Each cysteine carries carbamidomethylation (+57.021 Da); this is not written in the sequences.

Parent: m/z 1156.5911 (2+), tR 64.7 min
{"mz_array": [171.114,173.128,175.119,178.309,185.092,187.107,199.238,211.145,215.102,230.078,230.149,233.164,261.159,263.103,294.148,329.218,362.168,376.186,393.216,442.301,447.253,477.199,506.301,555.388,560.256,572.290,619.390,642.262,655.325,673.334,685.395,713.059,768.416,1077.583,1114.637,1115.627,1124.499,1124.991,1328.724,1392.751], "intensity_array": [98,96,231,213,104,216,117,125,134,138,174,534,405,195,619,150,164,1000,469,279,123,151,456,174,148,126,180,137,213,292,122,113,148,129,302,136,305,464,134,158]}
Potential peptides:
* IFDVDNSETITTDELLLVM[+15.9949]K (0.90)
Mods: oxidation on M19
Theoretical neutral mass: 2311.1505 Da
Error: +7.4 ppm
Backbone bonds with an ion: 7 of 19
Measured neutral mass: 2311.168 Da
Order not fixed by the main ion series: I1-F2, V4-E8, T9-T11, T12-L16, M19-K20
What each peak is: b3 at 376.186; y2 at 294.148; a2 at 233.164; y3 at 393.216; y4 at 506.301; b2 at 261.159; y10-CH4SO at 1114.637; y4-CH4SO at 442.301; internal-DV-CO at 187.107; internal-FD at 263.103; y2-CH4SO at 230.149; y5-CH4SO at 555.388; internal-FDV at 362.168; y12 at 1392.751; internal-FDVD at 477.199; y3-CH4SO at 329.218; internal-DN at 230.078; internal-DV at 215.102; y9 at 1077.583

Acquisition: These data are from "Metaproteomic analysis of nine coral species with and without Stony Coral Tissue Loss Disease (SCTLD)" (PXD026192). Experimental condition: organism: Meandrina meandrites; material: coral nubbin (tissue with skeleton). The digestion used trypsin. Mass spectrometer used: Orbitrap Fusion Lumos.